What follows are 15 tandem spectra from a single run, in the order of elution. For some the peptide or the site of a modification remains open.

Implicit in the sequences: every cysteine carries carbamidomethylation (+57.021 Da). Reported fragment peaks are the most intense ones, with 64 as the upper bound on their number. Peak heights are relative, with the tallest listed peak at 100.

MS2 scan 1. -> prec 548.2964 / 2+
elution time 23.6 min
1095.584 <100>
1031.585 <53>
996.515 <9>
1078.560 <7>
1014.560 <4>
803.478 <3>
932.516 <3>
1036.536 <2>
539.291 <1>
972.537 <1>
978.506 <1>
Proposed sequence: RPRHQGVM[+15.9949]V (60%)
Annotation:
m/z 539.291: precursor-H2O^2+
m/z 978.506: b8
m/z 1095.584: precursor

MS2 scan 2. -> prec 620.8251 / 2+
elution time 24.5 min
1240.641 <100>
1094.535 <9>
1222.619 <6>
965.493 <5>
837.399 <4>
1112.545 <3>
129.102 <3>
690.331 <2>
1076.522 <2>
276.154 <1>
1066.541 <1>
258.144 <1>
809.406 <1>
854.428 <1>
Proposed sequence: RAYNGQFKEK (90%)
Intensity explained: 93% | Protein match: Phospholipid-transporting ATPase IK (ATP8B3, O60423)
Annotation:
m/z 129.102: y1-H2O
m/z 258.144: y2-H2O
m/z 276.154: y2
m/z 690.331: b6
m/z 809.406: a7
m/z 837.399: b7
m/z 965.493: b8
m/z 1066.541: a9
m/z 1076.522: b9-H2O
m/z 1094.535: b9
m/z 1240.641: precursor

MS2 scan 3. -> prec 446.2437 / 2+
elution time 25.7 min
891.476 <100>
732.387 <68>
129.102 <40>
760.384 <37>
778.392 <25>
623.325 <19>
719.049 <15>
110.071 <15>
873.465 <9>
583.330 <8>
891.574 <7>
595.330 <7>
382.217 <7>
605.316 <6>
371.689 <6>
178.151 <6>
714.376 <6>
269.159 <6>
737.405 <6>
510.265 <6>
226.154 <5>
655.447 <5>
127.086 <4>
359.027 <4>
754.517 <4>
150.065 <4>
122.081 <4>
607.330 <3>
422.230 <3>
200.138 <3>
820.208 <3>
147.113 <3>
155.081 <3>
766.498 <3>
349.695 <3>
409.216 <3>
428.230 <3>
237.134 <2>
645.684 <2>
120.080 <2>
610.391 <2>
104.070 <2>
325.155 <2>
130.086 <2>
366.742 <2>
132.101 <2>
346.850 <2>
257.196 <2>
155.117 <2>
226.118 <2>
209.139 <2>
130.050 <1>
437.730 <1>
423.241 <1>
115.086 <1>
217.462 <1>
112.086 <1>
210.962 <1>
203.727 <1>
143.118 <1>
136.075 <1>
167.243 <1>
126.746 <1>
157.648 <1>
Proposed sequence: GPARPGSHL (85%)
Intensity explained: 60% | Protein match: Ubiquitin carboxyl-terminal hydrolase 54 (USP54, Q70EL1)
Annotation:
m/z 110.071: imm. H
m/z 112.086: imm. R-NH3
m/z 127.086: a2
m/z 132.101: y1
m/z 155.081: b2
m/z 226.118: b3
m/z 269.159: y2
m/z 371.689: b8-H2O^2+
m/z 382.217: b4
m/z 409.216: y8-NH3^2+
m/z 437.730: precursor-NH3^2+
m/z 510.265: y5
m/z 595.330: a7
m/z 605.316: b7-H2O
m/z 623.325: b7
m/z 732.387: a8
m/z 737.405: y7
m/z 760.384: b8
m/z 891.476: precursor

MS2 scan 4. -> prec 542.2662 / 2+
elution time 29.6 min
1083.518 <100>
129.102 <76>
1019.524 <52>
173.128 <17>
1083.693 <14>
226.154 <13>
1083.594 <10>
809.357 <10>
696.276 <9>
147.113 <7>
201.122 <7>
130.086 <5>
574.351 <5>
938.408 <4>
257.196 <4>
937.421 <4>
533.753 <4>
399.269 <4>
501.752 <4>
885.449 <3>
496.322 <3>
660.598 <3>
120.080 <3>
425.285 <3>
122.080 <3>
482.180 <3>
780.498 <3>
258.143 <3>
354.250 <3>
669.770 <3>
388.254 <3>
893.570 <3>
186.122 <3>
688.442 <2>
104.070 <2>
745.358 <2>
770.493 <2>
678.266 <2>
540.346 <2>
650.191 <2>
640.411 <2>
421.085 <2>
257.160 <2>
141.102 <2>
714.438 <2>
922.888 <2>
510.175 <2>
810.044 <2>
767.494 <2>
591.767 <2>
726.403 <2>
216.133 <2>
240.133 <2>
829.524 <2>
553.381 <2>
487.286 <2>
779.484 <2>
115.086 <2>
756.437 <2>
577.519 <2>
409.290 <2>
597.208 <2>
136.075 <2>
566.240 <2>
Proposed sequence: [-17.0265]-QM[+15.9949]NHSVLQK (90%)
Intensity explained: 52% | Protein match: Dehydrodolichyl diphosphate synthase complex subunit DHDDS (DHDDS, Q86SQ9)
Annotation:
m/z 129.102: y1-H2O
m/z 130.086: y1-NH3
m/z 147.113: y1
m/z 257.160: y2-H2O
m/z 258.143: y2-NH3
m/z 388.254: y3
m/z 482.180: a4
m/z 510.175: b4
m/z 533.753: precursor-NH3^2+
m/z 574.351: y5
m/z 597.208: b5
m/z 678.266: b6-H2O
m/z 696.276: b6
m/z 745.358: b7-CH4SO
m/z 809.357: b7
m/z 937.421: b8
m/z 1083.518: precursor

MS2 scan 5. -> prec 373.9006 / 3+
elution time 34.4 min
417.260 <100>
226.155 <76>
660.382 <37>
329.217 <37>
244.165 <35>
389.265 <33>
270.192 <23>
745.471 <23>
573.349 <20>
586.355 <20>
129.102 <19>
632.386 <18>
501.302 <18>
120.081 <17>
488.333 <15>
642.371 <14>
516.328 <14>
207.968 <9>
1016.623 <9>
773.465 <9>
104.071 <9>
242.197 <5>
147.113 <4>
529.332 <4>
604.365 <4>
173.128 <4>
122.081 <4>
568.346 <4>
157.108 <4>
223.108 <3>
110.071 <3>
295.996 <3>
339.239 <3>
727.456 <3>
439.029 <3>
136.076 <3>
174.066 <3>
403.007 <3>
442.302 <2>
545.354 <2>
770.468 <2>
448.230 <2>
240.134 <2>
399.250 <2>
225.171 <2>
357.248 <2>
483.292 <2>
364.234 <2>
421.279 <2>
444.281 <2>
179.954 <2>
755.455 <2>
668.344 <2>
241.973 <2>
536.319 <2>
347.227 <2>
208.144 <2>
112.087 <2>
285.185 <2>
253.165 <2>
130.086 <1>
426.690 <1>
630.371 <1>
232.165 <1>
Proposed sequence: FLRVEKSLK (80%)
Annotation:
m/z 112.087: imm. R-NH3
m/z 120.081: imm. F
m/z 129.102: y1-H2O
m/z 130.086: y1-NH3
m/z 147.113: y1
m/z 329.217: y3-H2O
m/z 347.227: y3
m/z 389.265: a3
m/z 399.250: b3-H2O
m/z 417.260: b3
m/z 488.333: a4
m/z 516.328: b4
m/z 586.355: y5-H2O
m/z 604.365: y5
m/z 745.471: a6
m/z 755.455: b6-H2O
m/z 773.465: b6

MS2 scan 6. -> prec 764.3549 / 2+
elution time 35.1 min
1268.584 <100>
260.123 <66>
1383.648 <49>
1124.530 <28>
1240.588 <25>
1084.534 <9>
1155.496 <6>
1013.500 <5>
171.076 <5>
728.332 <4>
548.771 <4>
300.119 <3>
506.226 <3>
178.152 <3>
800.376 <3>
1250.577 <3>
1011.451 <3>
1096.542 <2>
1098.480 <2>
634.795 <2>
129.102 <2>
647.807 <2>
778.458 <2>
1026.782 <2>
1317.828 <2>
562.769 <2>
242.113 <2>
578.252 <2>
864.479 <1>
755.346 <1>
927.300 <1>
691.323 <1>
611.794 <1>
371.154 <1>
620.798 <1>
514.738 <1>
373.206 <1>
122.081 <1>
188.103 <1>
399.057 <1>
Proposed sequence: none found

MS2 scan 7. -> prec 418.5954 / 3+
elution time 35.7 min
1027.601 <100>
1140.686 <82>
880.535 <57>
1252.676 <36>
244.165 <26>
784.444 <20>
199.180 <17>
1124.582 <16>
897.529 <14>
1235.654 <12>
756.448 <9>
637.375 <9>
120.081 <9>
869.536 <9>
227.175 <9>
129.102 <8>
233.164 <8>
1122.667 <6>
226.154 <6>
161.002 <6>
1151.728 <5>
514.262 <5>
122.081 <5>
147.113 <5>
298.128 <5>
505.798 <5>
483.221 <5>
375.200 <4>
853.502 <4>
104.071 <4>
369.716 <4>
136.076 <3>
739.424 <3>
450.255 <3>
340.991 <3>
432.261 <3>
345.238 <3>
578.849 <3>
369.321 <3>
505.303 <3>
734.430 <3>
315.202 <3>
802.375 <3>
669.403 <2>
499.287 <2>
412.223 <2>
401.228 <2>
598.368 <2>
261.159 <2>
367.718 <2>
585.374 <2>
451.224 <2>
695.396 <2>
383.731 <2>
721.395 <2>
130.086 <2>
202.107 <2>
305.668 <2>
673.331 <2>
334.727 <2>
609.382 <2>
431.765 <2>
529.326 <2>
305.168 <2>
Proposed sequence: ILFPRKPSAPK (95%)
Intensity explained: 62% | Protein match: Large ribosomal subunit protein eL13 (RPL13, P26373)
Annotation:
m/z 120.081: imm. F
m/z 129.102: y1-H2O
m/z 130.086: y1-NH3
m/z 147.113: y1
m/z 199.180: a2
m/z 226.154: y2-H2O
m/z 227.175: b2
m/z 233.164: int LF-CO
m/z 244.165: y2
m/z 261.159: int LF
m/z 315.202: y3
m/z 383.731: y7-NH3^2+
m/z 401.228: int FPR
m/z 431.765: y8-H2O^2+
m/z 432.261: y8-NH3^2+
m/z 499.287: y5
m/z 505.303: y9-H2O^2+
m/z 529.326: int FPRK
m/z 609.382: b5-H2O
m/z 637.375: int PRKPSA
m/z 880.535: y8
m/z 1027.601: y9
m/z 1122.667: y10-H2O
m/z 1140.686: y10

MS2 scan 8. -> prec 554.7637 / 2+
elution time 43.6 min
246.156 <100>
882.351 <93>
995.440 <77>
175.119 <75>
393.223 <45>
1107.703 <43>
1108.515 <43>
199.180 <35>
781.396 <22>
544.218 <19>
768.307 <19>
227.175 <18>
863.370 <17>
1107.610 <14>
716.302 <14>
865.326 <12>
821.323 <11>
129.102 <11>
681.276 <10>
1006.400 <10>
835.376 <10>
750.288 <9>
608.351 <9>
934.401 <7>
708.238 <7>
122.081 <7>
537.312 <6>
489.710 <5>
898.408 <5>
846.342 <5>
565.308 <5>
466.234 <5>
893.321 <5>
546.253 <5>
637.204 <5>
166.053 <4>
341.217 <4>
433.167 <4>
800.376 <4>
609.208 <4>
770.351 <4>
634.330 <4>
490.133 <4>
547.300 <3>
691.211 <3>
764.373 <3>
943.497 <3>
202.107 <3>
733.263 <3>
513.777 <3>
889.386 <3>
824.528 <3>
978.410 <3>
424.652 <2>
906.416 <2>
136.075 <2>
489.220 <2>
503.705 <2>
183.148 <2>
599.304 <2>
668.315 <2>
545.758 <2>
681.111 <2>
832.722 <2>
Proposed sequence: unassigned

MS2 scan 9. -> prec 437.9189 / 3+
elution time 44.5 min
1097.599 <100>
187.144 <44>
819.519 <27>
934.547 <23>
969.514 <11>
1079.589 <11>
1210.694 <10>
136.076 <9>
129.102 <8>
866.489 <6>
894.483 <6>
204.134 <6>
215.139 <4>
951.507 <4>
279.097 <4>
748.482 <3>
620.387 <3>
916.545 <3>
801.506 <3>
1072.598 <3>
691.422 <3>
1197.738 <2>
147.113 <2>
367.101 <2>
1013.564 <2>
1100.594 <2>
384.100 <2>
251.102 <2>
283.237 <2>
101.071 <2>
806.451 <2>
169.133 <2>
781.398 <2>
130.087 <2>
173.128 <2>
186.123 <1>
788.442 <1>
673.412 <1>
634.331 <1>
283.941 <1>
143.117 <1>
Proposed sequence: TIYDAKRFIGK (99%)
Intensity explained: 80% | Protein match: Heat shock 70 kDa protein 13 (HSPA13, P48723)
Annotation:
m/z 129.102: y1-H2O
m/z 130.087: y1-NH3
m/z 136.076: imm. Y
m/z 147.113: y1
m/z 186.123: y2-H2O
m/z 187.144: a2
m/z 204.134: y2
m/z 215.139: b2
m/z 251.102: int YD-CO
m/z 279.097: int YD
m/z 620.387: y5
m/z 748.482: y6
m/z 819.519: y7
m/z 934.547: y8
m/z 1079.589: y9-H2O
m/z 1097.599: y9
m/z 1210.694: y10

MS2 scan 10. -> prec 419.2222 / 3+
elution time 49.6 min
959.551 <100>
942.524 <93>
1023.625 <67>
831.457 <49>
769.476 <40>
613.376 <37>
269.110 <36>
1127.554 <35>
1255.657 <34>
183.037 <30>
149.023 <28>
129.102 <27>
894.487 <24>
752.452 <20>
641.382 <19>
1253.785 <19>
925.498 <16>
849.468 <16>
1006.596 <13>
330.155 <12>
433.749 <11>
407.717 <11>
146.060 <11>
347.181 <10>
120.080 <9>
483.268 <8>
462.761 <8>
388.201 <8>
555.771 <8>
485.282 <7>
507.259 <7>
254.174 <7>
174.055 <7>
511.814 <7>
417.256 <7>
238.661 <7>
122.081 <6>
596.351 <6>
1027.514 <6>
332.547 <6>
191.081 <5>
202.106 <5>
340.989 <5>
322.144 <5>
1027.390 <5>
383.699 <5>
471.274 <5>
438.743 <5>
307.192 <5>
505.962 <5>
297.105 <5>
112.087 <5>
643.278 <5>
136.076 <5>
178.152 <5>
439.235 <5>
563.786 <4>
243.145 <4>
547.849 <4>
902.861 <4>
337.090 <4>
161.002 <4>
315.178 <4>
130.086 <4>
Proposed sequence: unassigned

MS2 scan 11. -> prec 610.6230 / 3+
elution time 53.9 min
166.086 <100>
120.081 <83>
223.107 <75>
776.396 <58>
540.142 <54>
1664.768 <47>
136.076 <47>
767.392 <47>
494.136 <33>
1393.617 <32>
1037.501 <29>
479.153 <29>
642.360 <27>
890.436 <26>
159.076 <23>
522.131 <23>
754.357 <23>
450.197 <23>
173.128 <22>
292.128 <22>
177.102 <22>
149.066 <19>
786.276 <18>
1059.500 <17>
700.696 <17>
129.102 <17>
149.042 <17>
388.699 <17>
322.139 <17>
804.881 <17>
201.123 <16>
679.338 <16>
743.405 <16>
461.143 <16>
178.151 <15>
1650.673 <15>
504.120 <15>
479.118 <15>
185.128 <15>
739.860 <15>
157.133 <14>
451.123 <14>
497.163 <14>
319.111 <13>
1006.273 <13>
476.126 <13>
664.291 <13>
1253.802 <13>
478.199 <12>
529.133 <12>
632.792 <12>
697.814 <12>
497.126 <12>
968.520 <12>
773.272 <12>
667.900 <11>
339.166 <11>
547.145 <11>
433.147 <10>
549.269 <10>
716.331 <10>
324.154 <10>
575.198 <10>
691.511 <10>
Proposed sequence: TGYQVDKNKDDELTGF (99%)
Intensity explained: 34% | Protein match: Cystatin-A (CSTA, P01040)
Annotation:
m/z 120.081: imm. F
m/z 136.076: imm. Y
m/z 159.076: b2
m/z 166.086: y1
m/z 223.107: y2
m/z 322.139: b3
m/z 324.154: y3
m/z 450.197: b4
m/z 549.269: b5
m/z 632.792: b11^2+
m/z 664.291: b6
m/z 1393.617: b12
m/z 1664.768: b15

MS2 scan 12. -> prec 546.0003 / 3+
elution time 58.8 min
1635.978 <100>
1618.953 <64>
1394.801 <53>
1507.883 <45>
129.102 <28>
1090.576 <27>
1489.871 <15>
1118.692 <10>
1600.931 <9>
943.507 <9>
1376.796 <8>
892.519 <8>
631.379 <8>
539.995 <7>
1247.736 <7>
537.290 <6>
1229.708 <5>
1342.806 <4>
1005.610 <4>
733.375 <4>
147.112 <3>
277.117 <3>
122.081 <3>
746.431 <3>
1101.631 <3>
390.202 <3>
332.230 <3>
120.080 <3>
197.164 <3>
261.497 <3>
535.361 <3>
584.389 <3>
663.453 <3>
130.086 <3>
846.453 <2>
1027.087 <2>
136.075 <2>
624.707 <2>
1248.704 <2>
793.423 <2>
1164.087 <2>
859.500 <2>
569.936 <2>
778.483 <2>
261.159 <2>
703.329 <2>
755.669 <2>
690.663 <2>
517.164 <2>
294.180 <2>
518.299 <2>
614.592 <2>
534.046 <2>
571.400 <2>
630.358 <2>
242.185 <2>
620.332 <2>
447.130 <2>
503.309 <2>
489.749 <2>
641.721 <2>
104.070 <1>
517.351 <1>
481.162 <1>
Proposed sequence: KLFEILNDKKLFK (99%)
Intensity explained: 65% | Protein match: Probable ATP-dependent RNA helicase DDX59 (DDX59, Q5T1V6)
Annotation:
m/z 120.080: imm. F
m/z 129.102: y1-H2O
m/z 130.086: y1-NH3
m/z 147.112: y1
m/z 242.185: b2
m/z 294.180: y2
m/z 332.230: y5^2+
m/z 390.202: int LFE
m/z 503.309: y8^2+
m/z 517.351: y4-H2O
m/z 518.299: b4
m/z 535.361: y4
m/z 539.995: precursor-H2O^3+
m/z 631.379: b5
m/z 663.453: y5
m/z 778.483: y6
m/z 892.519: y7
m/z 1005.610: y8
m/z 1101.631: b9
m/z 1118.692: y9
m/z 1229.708: b10
m/z 1247.736: y10
m/z 1342.806: b11
m/z 1376.796: y11-H2O
m/z 1394.801: y11
m/z 1489.871: b12
m/z 1507.883: y12
m/z 1635.978: precursor
Probably mixed in: FPLTEDQKL, 2+, precursor 545.79. Ions: b6 703.329, y6 733.375, y7 846.453, y8 943.507

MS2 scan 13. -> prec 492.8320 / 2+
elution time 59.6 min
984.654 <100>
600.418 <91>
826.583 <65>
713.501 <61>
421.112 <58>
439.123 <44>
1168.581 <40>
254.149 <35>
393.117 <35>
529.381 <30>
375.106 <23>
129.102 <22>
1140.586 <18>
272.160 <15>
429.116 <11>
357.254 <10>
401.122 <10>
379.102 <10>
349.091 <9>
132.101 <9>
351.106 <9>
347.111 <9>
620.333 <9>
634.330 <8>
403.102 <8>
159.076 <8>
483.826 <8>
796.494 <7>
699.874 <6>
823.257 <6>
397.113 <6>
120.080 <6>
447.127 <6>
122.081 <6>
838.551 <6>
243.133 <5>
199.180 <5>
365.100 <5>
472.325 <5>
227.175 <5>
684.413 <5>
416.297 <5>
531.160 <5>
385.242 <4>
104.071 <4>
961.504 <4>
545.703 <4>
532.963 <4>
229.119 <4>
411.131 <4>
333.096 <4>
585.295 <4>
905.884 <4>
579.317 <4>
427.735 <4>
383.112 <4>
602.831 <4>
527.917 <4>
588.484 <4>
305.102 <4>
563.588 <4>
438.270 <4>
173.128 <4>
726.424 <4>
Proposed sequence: GTLLALLRK (98%)
Intensity explained: 50% | Protein match: P-selectin (SELP, P16109)
Annotation:
m/z 129.102: y1-H2O
m/z 159.076: b2
m/z 254.149: b3-H2O
m/z 272.160: b3
m/z 357.254: y6^2+
m/z 385.242: b4
m/z 416.297: y3
m/z 438.270: b5-H2O
m/z 483.826: precursor-H2O^2+
m/z 529.381: y4
m/z 600.418: y5
m/z 713.501: y6
m/z 826.583: y7
m/z 838.551: b8
m/z 984.654: precursor

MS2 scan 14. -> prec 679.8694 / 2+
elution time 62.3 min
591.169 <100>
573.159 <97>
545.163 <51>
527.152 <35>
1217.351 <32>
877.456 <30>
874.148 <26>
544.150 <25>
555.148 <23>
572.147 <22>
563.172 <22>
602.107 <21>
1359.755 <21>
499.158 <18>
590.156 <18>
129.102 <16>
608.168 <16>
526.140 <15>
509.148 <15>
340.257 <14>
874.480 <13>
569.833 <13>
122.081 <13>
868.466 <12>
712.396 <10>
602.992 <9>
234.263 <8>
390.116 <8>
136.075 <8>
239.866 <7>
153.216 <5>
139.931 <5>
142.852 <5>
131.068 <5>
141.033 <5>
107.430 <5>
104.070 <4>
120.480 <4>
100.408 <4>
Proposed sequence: no confident match

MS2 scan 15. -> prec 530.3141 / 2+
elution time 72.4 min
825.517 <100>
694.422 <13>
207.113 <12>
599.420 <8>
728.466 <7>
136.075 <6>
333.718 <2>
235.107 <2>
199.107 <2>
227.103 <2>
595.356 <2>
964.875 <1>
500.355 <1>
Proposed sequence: AYPEVRIVL (99%)
Intensity explained: 98% | Protein match: ATP-dependent RNA helicase A (DHX9, Q08211)
Annotation:
m/z 136.075: imm. Y
m/z 199.107: int PE-CO
m/z 207.113: a2
m/z 227.103: int PE
m/z 235.107: b2
m/z 500.355: y4
m/z 595.356: int PEVRI
m/z 599.420: y5
m/z 694.422: int PEVRIV
m/z 728.466: y6
m/z 825.517: y7

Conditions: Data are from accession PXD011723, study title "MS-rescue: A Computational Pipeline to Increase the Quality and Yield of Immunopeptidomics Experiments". Organism: Homo sapiens. Immunopeptidomics of the Jurkat T-cell leukemia line, in which HLA class I peptides were isolated after cell lysis with different detergents at concentrations above or below their critical micelle concentration. The data serve to test a computational pipeline that refines peptide-spectrum assignment using the HLA allele binding specificities of the cell line. Prep note: protease digestion skipped. Instrument = Orbitrap Fusion Lumos.